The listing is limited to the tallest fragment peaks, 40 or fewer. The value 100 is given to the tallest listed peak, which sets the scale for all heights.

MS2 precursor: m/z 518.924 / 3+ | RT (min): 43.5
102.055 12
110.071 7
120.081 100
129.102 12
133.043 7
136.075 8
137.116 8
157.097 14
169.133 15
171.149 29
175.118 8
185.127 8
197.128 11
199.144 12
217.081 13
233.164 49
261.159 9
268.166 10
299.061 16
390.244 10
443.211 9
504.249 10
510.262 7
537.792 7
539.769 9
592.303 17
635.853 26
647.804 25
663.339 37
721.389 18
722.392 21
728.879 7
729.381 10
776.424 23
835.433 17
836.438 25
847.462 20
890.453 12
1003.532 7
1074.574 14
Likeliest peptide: FLTDAC(+57.02)ALASDKSR
Estimated probability: 0.99
Next best: none found
Modifications: carbamidomethylation on C6; Molecular formula: C65H107N19O23S; Calculated mass: 1553.7508 Da; Intensity explained: 51%; Cleavages seen: 9 of 13; From protein: Talin rod domain-containing protein 1 (TLNRD1, Q9H1K6)
Peaks accounted for: 120.081: immonium F; 133.043: immonium C(cam); 175.118: y1; 185.127: internal-AL; 217.081: internal-TD; 233.164: a2; 261.159: b2; 390.244: y3; 504.249: y9^2; 539.769: y10^2; 592.303: y5; 647.804: y12^2; 663.339: y6; 776.424: y7; 847.462: y8

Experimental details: Material from Homo sapiens was analysed. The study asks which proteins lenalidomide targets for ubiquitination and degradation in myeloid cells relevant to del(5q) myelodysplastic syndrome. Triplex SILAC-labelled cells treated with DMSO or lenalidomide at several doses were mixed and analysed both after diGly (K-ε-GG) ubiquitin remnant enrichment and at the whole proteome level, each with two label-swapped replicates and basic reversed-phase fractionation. Proteolysis: trypsin. Fragmentation used: HCD.